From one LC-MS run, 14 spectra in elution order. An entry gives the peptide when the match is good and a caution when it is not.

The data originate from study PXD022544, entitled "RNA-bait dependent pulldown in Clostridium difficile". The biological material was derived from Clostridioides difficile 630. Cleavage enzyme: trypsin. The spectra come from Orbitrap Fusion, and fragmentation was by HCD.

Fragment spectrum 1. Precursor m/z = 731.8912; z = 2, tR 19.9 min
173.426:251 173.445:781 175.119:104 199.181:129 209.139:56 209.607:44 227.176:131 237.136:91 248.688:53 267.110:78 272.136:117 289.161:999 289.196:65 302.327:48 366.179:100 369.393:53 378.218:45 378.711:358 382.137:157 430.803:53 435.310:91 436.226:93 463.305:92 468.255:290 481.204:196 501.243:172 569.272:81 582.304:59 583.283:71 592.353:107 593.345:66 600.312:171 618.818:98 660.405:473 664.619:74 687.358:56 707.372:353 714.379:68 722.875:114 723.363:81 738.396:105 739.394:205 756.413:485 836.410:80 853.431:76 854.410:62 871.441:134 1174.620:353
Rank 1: LIVHEN(+0.98)VRPDNR
Confidence in the match: 0.99
Not ruled out: nothing close
Peak labels:
175.12,y1
289.16,y2
501.24,y4
756.41,y6
378.71,y6^2
871.44,y7
436.23,y7^2
569.27,y9^2
618.82,y10^2
227.18,b2
463.31,b4
592.35,b5
707.37,b6
1174.62,b10
272.14,y2-NH3
738.40,y6-H2O
739.39,y6-NH3
853.43,y7-H2O
854.41,y7-NH3
199.18,a2
435.31,a4
209.14,internal VH-CO
237.14,internal VH
267.11,internal HE
366.18,internal VHE
382.14,internal HEN(+0.98)
468.26,internal N(+0.98)VRP
481.20,internal VHEN(+0.98)

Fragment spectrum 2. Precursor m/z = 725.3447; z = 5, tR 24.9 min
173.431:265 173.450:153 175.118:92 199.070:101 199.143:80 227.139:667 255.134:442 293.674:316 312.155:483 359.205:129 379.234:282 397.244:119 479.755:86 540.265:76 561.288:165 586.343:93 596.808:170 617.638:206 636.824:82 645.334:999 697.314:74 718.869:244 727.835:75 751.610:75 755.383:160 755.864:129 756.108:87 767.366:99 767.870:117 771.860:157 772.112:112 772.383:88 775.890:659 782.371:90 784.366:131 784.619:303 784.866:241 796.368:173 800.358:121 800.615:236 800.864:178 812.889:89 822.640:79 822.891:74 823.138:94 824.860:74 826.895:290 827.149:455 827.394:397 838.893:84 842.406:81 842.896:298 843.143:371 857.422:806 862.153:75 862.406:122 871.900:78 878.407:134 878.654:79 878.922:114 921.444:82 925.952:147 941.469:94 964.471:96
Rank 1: (+26.02)-LDGLDEEENKRYM(+15.99)HHYNFPAYSVGEARPSR
Confidence in the match: 0.35
Not ruled out: nothing close
Peak labels:
175.12,y1
359.21,y3
586.34,y5
293.67,y5^2
479.76,y9^2
561.29,y10^2
596.81,y11^2
645.33,y12^2
718.87,y13^2
775.89,y14^2
857.42,y15^2
925.95,y16^2
617.64,y16^3
255.13,b2
312.16,b3
540.27,b5
755.38,y7-NH3
636.82,y12-NH3^2
227.14,a2

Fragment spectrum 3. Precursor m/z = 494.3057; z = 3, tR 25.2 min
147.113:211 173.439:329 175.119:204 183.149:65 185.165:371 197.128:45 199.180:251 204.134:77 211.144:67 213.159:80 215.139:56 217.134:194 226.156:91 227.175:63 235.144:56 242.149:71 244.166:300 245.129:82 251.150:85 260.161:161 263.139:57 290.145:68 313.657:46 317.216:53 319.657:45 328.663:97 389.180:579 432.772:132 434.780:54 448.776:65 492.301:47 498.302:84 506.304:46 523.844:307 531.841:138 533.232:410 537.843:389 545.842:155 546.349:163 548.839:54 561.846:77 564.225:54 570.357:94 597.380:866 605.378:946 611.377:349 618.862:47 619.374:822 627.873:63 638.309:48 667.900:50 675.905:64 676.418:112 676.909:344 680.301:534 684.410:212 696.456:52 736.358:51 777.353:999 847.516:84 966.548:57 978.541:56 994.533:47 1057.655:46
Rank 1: LIDRPIRPLFP(+15.99)K
Confidence in the match: 0.50
Not ruled out: LIDRPIRP(+15.99)LFPK, 0.25
Peak labels, taking the likeliest candidate:
147.11,y1
260.16,y2
492.30,y8^2
570.36,y9^2
627.87,y10^2
684.41,y11^2
227.18,b2
498.30,b4
432.77,b7^2
537.84,b9^2
611.38,b10^2
667.90,b11^2
242.15,y2-H2O
561.85,y9-NH3^2
618.86,y10-H2O^2
675.91,y11-NH3^2
847.52,b7-NH3
1057.66,b9-NH3
199.18,a2

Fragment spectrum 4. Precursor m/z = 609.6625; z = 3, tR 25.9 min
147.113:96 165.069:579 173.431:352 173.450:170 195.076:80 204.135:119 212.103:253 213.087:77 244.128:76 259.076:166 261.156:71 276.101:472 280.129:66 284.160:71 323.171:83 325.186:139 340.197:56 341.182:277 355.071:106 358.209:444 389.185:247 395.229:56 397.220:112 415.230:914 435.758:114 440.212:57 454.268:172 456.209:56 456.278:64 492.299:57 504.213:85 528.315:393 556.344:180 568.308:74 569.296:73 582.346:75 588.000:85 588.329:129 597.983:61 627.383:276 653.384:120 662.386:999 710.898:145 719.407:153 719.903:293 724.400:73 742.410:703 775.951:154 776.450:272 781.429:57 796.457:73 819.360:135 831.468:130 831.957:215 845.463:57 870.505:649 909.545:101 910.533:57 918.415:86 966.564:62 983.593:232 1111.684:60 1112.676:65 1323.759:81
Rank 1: M(+15.99)QIN(+0.98)PDKIKDVIGPGGK
Confidence in the match: 0.95
Not ruled out: nothing close
Peak labels:
147.11,y1
204.14,y2
261.16,y3
358.21,y4
415.23,y5
528.32,y6
627.38,y7
742.41,y8
870.51,y9
435.76,y9^2
983.59,y10
492.30,y10^2
1111.68,y11
556.34,y11^2
1323.76,y13
662.39,y13^2
719.90,y14^2
276.10,b2
389.19,b3
504.21,b4
244.13,y3-NH3
340.20,y4-H2O
341.18,y4-NH3
724.40,y8-H2O
966.56,y10-NH3
653.38,y13-H2O^2
710.90,y14-H2O^2
831.47,y16-H2O^2
831.96,y16-NH3^2
212.10,b2-CH4SO
259.08,b2-NH3
325.19,b3-CH4SO
440.21,b4-CH4SO
588.33,parent-CH4SO^3
213.09,internal N(+0.98)P
454.27,internal PDKI
456.21,internal N(+0.98)PDK
456.28,internal IKDV

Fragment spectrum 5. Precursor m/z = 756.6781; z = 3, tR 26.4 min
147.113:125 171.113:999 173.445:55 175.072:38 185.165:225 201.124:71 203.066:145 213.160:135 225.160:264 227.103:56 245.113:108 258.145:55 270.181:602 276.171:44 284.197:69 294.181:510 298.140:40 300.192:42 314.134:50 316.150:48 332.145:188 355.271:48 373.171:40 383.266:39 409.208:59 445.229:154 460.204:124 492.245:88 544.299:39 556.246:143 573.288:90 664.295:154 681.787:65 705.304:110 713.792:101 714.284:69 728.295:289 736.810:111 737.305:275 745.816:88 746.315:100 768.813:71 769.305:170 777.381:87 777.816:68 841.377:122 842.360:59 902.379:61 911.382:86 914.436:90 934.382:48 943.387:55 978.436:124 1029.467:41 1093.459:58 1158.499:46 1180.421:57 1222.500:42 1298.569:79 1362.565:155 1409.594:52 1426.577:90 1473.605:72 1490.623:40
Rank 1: VAVLSDIQGM(+31.99)EDHLGDM(+15.99)DFK
Confidence in the match: 0.85
Not ruled out: nothing close
Peak labels:
147.11,y1
294.18,y2
409.21,y3
556.25,y4
728.30,y6
841.38,y7
978.44,y8
1093.46,y9
1222.50,y10
842.36,y14^2
943.39,y16^2
171.11,b2
270.18,b3
383.27,b4
276.17,y2-H2O
492.25,y4-CH4SO
664.30,y6-CH4SO
777.38,y7-CH4SO
914.44,y8-CH4SO
1029.47,y9-CH4SO
911.38,y16-CH4SO^2
934.38,y16-H2O^2
355.27,a4
175.07,internal SD-CO
185.17,internal VL-CO
201.12,internal LS
203.07,internal SD
213.16,internal VL
284.20,internal AVL
298.14,internal LSD-H2O
300.19,internal VLS
316.15,internal LSD

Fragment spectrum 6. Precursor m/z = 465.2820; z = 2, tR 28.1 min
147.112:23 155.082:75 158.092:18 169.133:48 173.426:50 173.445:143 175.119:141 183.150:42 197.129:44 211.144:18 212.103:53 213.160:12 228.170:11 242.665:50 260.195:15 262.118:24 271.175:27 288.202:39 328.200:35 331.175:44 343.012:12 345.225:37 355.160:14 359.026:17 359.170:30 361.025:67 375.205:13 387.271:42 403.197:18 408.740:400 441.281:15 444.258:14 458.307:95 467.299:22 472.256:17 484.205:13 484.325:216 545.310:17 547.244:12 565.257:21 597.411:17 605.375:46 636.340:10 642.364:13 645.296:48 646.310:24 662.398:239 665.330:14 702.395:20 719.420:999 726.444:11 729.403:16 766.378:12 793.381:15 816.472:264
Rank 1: IPGGFLK(+42.01)R
Confidence in the match: 0.90
Not ruled out: nothing close
Peak labels:
175.12,y1
345.23,y2
458.31,y3
605.38,y4
662.40,y5
719.42,y6
816.47,y7
408.74,y7^2
211.14,b2
472.26,b5
158.09,y1-NH3
328.20,y2-NH3
441.28,y3-NH3
702.40,y6-NH3
183.15,a2
444.26,a5
155.08,internal PG
212.10,internal PGG
262.12,internal GGF
359.17,internal PGGF
375.21,internal GGFL
642.36,internal PGGFLK(+42.01)

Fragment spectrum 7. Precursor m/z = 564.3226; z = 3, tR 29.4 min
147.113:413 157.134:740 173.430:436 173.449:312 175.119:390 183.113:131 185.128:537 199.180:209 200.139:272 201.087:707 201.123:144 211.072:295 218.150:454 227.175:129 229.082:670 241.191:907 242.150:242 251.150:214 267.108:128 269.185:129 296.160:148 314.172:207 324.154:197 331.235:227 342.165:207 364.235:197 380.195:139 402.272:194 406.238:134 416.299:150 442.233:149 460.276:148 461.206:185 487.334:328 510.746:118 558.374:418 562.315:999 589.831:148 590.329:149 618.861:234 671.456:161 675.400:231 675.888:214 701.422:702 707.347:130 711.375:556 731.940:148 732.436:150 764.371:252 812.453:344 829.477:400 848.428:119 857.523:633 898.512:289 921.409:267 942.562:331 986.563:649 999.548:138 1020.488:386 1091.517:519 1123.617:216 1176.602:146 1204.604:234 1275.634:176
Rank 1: (+26.02)-DSIIIHEGELAALKR
Confidence in the match: 0.70
Not ruled out: nothing close
Peak labels:
175.12,y1
416.30,y3
487.33,y4
558.37,y5
671.46,y6
857.52,y8
986.56,y9
1123.62,y10
562.32,y10^2
618.86,y11^2
675.40,y12^2
731.94,y13^2
229.08,b2
342.17,b3
1020.49,b9
510.75,b9^2
1204.60,b11
1275.63,b12
200.14,y3-NH3^2
211.07,b2-H2O
324.15,b3-H2O
201.09,a2
314.17,a3
157.13,internal LA-CO
183.11,internal SI-H2O
185.13,internal LA
199.18,internal II-CO
201.12,internal SI
227.18,internal II
251.15,internal IH
267.11,internal HE
364.24,internal IIH
380.20,internal IHE
732.44,y13^2+i

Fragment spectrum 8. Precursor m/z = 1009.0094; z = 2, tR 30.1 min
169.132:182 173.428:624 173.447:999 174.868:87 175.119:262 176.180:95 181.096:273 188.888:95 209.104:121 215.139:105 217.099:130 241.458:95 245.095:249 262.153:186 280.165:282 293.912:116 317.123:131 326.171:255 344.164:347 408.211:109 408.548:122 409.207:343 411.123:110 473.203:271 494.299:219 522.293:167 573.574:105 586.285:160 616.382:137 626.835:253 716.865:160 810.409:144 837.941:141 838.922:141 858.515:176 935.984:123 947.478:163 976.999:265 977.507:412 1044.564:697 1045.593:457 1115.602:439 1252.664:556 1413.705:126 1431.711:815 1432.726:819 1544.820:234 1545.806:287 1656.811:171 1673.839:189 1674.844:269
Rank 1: no reliable match

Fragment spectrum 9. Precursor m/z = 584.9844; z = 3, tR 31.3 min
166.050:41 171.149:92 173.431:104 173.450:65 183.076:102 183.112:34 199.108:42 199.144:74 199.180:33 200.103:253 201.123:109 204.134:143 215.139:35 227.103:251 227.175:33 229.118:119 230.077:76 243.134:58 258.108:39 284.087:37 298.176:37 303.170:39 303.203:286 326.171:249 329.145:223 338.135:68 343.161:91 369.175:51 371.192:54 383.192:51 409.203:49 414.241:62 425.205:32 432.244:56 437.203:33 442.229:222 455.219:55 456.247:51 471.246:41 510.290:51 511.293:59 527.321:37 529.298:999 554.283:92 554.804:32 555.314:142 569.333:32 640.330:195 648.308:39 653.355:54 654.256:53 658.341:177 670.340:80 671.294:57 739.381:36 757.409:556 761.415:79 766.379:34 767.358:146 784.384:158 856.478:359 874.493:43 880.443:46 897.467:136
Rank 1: AQELIN(+0.98)NIVVEPEVGK
Confidence in the match: 0.95
Not ruled out: nothing close
Peak labels:
204.13,y2
303.20,y3
432.24,y4
529.30,y5
658.34,y6
757.41,y7
856.48,y8
200.10,b2
329.15,b3
442.23,b4
555.31,b5
670.34,b6
784.38,b7
897.47,b8
511.29,y5-H2O
640.33,y6-H2O
183.08,b2-NH3
425.21,b4-NH3
766.38,b7-H2O
767.36,b7-NH3
880.44,b8-NH3
527.32,a5
171.15,internal VV-CO
199.11,internal EP-CO
199.14,internal VV
199.18,internal LI-CO
201.12,internal IN(+0.98)-CO
215.14,internal EL-CO
227.10,internal EP
227.18,internal LI
229.12,internal IN(+0.98)
230.08,internal N(+0.98)N
243.13,internal EL
258.11,internal QE
326.17,internal VEP
343.16,internal IN(+0.98)N
371.19,internal QEL
383.19,internal PEVG
456.25,internal LIN(+0.98)N
471.25,internal ELIN(+0.98)

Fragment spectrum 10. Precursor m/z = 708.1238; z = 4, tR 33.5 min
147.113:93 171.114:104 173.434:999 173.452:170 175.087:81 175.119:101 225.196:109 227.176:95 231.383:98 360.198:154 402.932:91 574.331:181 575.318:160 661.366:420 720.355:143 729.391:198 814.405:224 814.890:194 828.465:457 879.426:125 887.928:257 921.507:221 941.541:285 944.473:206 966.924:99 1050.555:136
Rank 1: GLEKFPGVLLFTSHDHEFISTIANR at M+1
Confidence in the match: 0.99
Not ruled out: nothing close
Peak labels:
175.12,y1
360.20,y3
574.33,y5
661.37,y6
921.51,y8
1050.56,y9
720.36,y12^2
814.41,y14^2
887.93,y15^2
944.47,y16^2
171.11,b2
575.32,b5
729.39,b7
828.47,b8
941.54,b9
879.43,y15-NH3^2
227.18,internal LL

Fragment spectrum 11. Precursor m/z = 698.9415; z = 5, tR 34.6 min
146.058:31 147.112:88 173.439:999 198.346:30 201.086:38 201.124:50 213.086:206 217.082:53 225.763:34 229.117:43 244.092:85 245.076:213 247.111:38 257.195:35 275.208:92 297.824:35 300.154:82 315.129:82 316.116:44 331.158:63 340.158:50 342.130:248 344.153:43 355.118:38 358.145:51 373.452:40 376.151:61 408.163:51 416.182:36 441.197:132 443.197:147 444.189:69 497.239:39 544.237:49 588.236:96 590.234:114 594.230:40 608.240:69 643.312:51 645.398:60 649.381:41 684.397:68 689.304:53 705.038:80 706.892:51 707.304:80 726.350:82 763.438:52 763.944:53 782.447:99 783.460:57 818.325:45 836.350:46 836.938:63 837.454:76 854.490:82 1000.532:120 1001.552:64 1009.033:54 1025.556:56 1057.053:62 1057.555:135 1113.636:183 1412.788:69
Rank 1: EAIM(+31.99)MVEAGADEVPDEVM(+15.99)LDAILFAHQEIKK
Confidence in the match: 0.15
Not ruled out: EAIMM(+31.99)VEAGADEVPDEVM(+15.99)LDAILFAHQEIKK, 0.10; EAIM(+31.99)MVEAGADEVP(+15.99)DEVMLDAILFAHQEIKK, 0.10
Peak labels, taking the likeliest candidate:
147.11,y1
275.21,y2
645.40,y5
782.45,y6
1113.64,y9
649.38,y11^2
1412.79,y12
706.89,y12^2
763.44,y13^2
1057.05,y18^2
705.04,y18^3
201.09,b2
608.24,b5
707.30,b6
836.35,b7
257.20,y2-H2O
590.23,b5-H2O
689.30,b6-H2O
244.09,internal GAD
300.15,internal VEA
315.13,internal AGAD
342.13,internal PDE
376.15,internal EVM(+15.99)
408.16,internal IM(+31.99)M
441.20,internal DEVP
763.94,y13^2+i
1057.56,y18^2+i

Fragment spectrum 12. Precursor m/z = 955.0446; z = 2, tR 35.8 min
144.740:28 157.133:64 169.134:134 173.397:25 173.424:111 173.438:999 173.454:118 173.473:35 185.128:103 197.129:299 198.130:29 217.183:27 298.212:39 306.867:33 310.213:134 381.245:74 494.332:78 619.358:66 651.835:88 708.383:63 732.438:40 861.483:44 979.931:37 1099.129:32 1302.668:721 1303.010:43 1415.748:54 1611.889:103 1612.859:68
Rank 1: ALLPVIPSQEELPYAIR
Confidence in the match: 0.40
Not ruled out: nothing close
Peak labels:
619.36,y5
732.44,y6
861.48,y7
1302.67,y11
651.84,y11^2
1415.75,y12
708.38,y12^2
1611.89,y14
185.13,b2
298.21,b3
494.33,b5
157.13,a2
310.21,internal LPV

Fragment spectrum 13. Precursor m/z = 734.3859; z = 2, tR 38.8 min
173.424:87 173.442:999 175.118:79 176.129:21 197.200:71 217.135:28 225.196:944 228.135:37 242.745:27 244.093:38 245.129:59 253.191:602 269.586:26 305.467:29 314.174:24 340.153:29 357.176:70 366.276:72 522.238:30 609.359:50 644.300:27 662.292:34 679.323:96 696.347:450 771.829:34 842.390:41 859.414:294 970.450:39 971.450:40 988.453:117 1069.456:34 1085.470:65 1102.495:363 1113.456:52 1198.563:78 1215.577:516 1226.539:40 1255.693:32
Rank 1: (+26.02)-ILLNEYPFYNR
Confidence in the match: 0.85
Not ruled out: nothing close
Peak labels:
175.12,y1
696.35,y5
859.41,y6
988.45,y7
1102.50,y8
1215.58,y9
253.19,b2
366.28,b3
609.36,b5
679.32,y5-NH3
842.39,y6-NH3
970.45,y7-H2O
1085.47,y8-NH3
1198.56,y9-NH3
225.20,a2
217.14,internal PF-CO
228.14,internal LN
244.09,internal NE
245.13,internal PF
357.18,internal LNE
522.24,internal PFYN
971.45,y7-H2O+i

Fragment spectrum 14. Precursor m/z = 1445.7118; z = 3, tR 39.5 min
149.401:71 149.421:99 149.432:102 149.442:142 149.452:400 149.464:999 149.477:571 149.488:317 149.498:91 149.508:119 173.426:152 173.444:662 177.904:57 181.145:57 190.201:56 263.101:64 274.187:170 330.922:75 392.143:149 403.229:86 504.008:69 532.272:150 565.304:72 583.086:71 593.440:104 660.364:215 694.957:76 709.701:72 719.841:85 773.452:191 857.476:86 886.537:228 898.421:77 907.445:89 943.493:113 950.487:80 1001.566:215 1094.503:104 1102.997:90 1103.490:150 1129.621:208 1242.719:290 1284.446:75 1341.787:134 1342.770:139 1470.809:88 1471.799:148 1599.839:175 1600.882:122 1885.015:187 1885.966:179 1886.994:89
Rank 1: no confident match